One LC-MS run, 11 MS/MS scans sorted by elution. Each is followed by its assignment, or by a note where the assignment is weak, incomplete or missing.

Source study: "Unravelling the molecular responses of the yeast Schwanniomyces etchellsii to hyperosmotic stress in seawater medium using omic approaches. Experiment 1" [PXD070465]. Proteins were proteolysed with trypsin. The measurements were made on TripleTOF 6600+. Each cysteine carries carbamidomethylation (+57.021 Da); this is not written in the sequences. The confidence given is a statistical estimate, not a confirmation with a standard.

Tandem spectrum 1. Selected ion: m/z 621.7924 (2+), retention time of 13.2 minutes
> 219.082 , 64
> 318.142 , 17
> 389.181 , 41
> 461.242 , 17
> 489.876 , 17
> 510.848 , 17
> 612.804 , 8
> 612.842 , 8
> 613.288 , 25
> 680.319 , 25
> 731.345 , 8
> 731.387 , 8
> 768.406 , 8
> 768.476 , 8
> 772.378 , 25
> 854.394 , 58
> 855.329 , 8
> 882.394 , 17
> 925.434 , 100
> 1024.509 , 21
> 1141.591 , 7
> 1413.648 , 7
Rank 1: SMVASSSSFSPR
ID confidence: probable
Interpreted peaks: b2 219.082, b3 318.142, b4 389.181, p-NH3²⁺ 613.288, y6 680.319, y8 854.394, y9 925.434, y10 1024.509

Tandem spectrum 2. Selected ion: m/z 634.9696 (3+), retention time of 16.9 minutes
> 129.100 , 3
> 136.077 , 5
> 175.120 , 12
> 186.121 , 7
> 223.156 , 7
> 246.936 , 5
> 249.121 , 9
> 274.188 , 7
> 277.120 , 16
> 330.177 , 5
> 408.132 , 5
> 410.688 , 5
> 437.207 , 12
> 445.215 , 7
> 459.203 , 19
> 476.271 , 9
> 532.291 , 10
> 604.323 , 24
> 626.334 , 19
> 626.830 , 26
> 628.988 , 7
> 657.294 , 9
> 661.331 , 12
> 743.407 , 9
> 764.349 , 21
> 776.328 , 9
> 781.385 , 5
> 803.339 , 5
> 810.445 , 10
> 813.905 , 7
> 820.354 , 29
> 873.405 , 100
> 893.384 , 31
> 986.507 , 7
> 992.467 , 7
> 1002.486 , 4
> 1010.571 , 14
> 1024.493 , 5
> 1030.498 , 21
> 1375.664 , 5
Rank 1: QDRQEYPIPDEPPYR
ID confidence: confident
Interpreted peaks: imm. Y 136.077, y1 175.120, b6²⁺ 410.688, y7²⁺ 437.207, b7²⁺ 459.203, y4 532.291, b5 657.294, y5 661.331, b6-NH3 803.339, b6 820.354, y7 873.405, y8 986.507, b8 1030.498, y11 1375.664

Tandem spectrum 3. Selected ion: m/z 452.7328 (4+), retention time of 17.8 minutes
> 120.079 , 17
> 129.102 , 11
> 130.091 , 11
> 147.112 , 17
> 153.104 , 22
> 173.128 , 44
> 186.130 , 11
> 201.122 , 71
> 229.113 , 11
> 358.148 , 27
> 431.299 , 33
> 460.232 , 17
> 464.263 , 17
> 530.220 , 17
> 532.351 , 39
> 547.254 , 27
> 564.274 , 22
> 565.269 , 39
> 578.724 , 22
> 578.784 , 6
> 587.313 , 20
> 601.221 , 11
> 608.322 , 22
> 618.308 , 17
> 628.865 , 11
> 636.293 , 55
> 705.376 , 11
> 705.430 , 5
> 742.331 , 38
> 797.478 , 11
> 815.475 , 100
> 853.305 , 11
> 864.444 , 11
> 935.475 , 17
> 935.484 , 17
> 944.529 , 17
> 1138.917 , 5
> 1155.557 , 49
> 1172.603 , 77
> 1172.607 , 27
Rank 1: DKFSSAPMEPWTVGKK
ID confidence: probable
Interpreted peaks: imm. F 120.079, y1-H2O 129.102, y1 147.112, y4 431.299, y5 532.351, b5-H2O 547.254, b5 565.269, b6 636.293, y7-H2O 797.478, y7 815.475, y8 944.529, y10 1172.607

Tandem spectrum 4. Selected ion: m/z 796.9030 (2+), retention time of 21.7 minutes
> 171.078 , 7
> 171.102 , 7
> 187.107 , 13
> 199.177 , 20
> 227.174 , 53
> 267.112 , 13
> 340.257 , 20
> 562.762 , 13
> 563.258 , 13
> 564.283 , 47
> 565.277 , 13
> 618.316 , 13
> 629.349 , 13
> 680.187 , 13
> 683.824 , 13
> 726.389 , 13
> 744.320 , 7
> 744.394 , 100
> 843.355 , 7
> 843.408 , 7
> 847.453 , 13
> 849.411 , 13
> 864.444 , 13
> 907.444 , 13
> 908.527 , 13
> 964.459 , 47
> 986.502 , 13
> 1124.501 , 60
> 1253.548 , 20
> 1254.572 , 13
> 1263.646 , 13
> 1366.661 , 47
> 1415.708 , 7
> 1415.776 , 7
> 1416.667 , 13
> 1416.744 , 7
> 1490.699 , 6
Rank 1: ILLECGYPNSADLK
ID confidence: probable
Interpreted peaks: a2 199.177, b2 227.174, b3 340.257, y10²⁺ 562.762, y12²⁺ 683.824, y7-H2O 726.389, y7 744.394, b7 849.411, y8 907.444, y9 964.459, y10 1124.501, y11 1253.548

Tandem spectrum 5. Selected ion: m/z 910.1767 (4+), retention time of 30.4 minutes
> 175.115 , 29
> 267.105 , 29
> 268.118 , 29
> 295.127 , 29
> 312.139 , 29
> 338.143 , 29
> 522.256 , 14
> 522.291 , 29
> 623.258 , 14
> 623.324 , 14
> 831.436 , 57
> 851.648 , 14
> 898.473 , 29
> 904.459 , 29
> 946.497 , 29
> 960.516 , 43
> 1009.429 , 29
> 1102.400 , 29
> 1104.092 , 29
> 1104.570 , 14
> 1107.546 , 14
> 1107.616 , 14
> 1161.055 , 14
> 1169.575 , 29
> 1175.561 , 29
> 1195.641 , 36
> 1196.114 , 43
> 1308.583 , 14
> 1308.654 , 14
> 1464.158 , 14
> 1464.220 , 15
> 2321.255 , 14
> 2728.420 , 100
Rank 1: MYQGACEFDVVFNNAETPEAEKITFDNLKEK
ID confidence: possible
Interpreted peaks: y14²⁺ 831.436, y16²⁺ 946.497, b9 1102.400, y9 1107.616, y20-NH3²⁺ 1161.055, y20²⁺ 1169.575, y25²⁺ 1464.220

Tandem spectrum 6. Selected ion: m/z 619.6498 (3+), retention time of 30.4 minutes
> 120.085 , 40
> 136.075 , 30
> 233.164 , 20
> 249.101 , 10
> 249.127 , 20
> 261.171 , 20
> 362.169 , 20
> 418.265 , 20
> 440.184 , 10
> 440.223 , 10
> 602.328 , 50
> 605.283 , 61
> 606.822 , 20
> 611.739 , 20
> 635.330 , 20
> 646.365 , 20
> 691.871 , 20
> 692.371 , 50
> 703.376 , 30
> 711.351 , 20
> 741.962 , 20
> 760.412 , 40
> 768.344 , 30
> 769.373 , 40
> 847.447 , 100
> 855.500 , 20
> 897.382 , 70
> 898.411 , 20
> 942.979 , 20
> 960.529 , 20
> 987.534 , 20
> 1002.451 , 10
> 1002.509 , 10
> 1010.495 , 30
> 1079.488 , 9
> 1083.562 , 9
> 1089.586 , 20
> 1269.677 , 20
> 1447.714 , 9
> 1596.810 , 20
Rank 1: KVDDFYELSNDLLSAK
ID confidence: probable
Interpreted peaks: imm. Y 136.075, y4 418.265, b4-H2O 440.223, b5 605.283, y6 646.365, y7 760.412, b6 768.344, y8 847.447, b7 897.382, y9 960.529, b8 1010.495, b9-H2O 1079.488, y10 1089.586

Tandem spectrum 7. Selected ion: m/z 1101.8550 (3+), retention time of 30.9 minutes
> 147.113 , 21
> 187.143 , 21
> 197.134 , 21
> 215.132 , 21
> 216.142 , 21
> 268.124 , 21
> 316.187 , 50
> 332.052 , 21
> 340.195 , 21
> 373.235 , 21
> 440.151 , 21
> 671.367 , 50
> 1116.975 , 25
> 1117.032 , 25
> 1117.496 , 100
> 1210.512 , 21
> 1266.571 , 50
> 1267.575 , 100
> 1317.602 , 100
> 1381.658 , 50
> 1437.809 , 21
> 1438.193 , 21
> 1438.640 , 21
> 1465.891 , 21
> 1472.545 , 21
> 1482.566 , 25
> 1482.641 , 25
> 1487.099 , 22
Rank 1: TITLNQTLWPDHCIQNTEGAELESEFEK
ID confidence: probable
Interpreted peaks: y1 147.113, a2 187.143, y4-NH3²⁺ 268.124, b3 316.187, b6 671.367, y19²⁺ 1116.975, y21²⁺ 1266.571, y11 1267.575, y13 1482.641

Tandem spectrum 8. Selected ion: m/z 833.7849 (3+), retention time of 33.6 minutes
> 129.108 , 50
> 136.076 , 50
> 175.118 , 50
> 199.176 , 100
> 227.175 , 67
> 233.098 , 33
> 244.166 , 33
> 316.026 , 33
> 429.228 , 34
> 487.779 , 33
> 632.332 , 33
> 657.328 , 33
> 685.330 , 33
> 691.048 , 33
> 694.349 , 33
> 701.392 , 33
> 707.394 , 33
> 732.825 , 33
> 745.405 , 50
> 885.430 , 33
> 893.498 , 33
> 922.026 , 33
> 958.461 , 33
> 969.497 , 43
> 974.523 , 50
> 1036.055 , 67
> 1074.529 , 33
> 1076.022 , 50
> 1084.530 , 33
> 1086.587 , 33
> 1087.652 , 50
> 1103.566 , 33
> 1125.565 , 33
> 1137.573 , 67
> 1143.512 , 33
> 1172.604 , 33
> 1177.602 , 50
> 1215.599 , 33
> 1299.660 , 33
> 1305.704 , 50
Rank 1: LLSDPMGAGTLQDLILSEAPTKTK
ID confidence: probable
Interpreted peaks: b2 227.175, b4 429.228, y9²⁺ 487.779, b6 657.328, y17²⁺ 893.498, y20²⁺ 1036.055

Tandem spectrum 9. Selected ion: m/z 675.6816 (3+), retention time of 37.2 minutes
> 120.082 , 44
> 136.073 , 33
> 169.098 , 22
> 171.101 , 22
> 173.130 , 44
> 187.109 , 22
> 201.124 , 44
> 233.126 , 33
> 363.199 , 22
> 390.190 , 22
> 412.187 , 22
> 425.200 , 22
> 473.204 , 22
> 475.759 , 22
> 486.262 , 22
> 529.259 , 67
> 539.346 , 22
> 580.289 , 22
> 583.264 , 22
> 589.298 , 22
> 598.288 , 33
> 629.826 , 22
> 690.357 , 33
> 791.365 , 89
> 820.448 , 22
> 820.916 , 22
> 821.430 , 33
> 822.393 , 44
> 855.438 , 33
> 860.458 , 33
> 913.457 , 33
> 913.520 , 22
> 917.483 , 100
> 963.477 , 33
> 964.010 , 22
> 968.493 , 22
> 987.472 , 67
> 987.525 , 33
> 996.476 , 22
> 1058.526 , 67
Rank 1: VSAQMMYALIGAVTFTHGK
ID confidence: probable
Interpreted peaks: imm. F 120.082, imm. Y 136.073, b2-H2O 169.098, y3²⁺ 171.101, b2 187.109, y5 589.298, y6 690.357, y8 860.458, y9 917.483, y18²⁺ 963.477

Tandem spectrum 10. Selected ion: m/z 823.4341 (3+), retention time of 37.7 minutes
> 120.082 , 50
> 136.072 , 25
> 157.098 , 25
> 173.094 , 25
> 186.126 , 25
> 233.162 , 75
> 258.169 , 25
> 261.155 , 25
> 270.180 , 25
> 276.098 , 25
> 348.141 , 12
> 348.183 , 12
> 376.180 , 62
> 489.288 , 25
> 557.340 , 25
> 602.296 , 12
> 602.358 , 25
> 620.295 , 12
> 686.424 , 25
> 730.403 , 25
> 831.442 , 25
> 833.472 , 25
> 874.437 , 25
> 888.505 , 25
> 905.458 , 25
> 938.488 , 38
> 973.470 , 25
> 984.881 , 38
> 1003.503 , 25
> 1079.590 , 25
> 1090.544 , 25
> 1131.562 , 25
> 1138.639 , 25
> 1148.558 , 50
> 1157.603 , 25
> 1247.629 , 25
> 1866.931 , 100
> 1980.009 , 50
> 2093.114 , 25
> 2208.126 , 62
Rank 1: LFDLLGSSAFAVVQKDMTGNINK
ID confidence: probable
Interpreted peaks: imm. F 120.082, a2 233.162, b2 261.155, int AVV 270.180, a3 348.183, b3 376.180, b5 602.358, y17²⁺ 905.458, y9-NH3 1003.503, y10-NH3 1131.562, y10 1148.558, y11 1247.629, y18 1866.931, y19 1980.009, y20 2093.114, b21 2208.126

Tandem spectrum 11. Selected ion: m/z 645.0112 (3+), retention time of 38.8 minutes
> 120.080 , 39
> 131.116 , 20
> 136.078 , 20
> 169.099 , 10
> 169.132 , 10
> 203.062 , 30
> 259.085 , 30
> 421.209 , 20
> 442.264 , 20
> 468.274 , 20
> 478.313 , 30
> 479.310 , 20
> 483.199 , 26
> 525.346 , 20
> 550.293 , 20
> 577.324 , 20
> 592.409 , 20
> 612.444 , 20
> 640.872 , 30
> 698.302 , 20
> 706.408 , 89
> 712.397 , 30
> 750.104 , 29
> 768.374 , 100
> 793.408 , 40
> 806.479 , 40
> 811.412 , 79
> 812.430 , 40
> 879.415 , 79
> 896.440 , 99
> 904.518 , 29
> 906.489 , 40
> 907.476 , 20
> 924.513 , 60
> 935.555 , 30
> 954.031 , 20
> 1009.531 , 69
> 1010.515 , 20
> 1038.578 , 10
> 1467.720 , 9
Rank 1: APLAIDETLLQDLTEYK
ID confidence: probable
Interpreted peaks: imm. Y 136.078, b2 169.099, y3-H2O 421.209, y6 768.374, b8-H2O 793.408, b8 811.412, y7-NH3 879.415, y7 896.440, b9-H2O 906.489, b9 924.513, y8 1009.531, y12 1467.720